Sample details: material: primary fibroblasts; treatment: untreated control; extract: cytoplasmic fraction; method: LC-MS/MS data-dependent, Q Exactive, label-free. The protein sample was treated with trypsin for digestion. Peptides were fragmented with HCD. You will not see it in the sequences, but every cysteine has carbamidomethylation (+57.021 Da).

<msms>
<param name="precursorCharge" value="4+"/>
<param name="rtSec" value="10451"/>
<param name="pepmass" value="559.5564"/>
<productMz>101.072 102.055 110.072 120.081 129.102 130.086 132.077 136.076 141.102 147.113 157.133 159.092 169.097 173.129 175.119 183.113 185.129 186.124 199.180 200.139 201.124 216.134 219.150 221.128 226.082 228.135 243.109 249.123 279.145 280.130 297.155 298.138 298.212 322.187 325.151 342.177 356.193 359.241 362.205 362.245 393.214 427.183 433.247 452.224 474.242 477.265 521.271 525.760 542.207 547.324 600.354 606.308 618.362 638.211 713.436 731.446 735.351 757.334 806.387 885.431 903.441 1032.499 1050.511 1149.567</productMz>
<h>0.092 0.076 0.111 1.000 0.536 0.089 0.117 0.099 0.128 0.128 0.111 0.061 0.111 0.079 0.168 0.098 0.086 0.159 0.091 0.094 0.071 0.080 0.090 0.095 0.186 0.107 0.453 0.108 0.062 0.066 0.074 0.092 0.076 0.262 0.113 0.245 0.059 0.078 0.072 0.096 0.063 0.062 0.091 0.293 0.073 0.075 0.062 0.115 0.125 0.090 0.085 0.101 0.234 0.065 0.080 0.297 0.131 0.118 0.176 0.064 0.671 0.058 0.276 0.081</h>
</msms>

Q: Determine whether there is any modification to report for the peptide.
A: No.

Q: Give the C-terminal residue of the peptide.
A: Lysine [K].

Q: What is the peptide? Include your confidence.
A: GKTFLALINQVFPAEEDSKK 0.99

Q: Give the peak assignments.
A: imm Q 101.072; imm E 102.055; imm F 120.081; y1-H2O 129.102; y1-NH3 130.086; y1 147.113; internal-LA-CO 157.133; b2-NH3 169.097; internal-LA 185.129; b2 186.124; internal-IN-CO 200.139; internal-SK 216.134; internal-TF-CO 221.128; internal-IN 228.135; internal-NQ 243.109; internal-TF 249.123; internal-PAE-H2O 280.130; internal-PAE 298.138; internal-LAL 298.212; internal-NQV 342.177; internal-INQ 356.193; internal-TFL 362.205; internal-PAEE 427.183; internal-TFLA 433.247; y8^2 452.224; y4 477.265; y9^2 525.760; internal-PAEED 542.207; b5 547.324; b6-H2O 600.354; y5 606.308; b6 618.362; b7-H2O 713.436; b7 731.446; y6 735.351; y7 806.387; y8-H2O 885.431; y8 903.441; y9-H2O 1032.499; y9 1050.511; y10 1149.567

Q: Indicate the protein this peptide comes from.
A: Unconventional myosin-VI (MYO6, Q9UM54), residues 38 to 57.